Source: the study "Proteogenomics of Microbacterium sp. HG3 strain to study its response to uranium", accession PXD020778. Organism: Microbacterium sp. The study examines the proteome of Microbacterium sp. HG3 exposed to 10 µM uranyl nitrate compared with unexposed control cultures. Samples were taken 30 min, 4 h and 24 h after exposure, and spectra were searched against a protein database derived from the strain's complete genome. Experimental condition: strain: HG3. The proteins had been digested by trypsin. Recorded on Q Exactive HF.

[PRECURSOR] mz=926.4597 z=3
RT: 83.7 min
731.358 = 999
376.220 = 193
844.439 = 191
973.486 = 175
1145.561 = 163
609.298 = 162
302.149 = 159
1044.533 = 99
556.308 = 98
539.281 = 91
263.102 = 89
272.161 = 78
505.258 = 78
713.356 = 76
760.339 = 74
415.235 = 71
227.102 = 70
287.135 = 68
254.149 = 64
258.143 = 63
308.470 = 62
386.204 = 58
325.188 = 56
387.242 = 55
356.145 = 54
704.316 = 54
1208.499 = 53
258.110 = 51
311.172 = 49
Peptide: GITANVVAPGFIETDM[+15.9949]TAELPEETQK
Chance of being right: 90%
Mods: oxidation on M16
Formula: C120H193N29O44S
Monoisotopic mass: 2776.3477 Da
Mass error: +3.4 ppm
Explained intensity: 83%
Bond coverage: 10 of 25
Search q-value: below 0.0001
Protein: Beta-ketoacyl-ACP reductase (NMQ05_08155, A0ACD4BAD6)
Precursor neutral mass: 2776.357 Da
Peak annotations: 227.102 internal PE; 254.149 b3-H2O+; 258.143 y2-NH3+; 272.161 b3+; 287.135 internal TAN; 302.149 internal PGF; 325.188 b4-H2O+; 356.145 internal PEE; 376.220 y3+; 386.204 internal TANV; 415.235 internal PGFI; 505.258 y4+; 539.281 b6-NH3+; 556.308 b6+; 704.316 y12++; 713.356 y6-H2O+; 731.358 y6+; 844.439 y7+; 973.486 y8+; 1044.533 y9+; 1145.561 y10+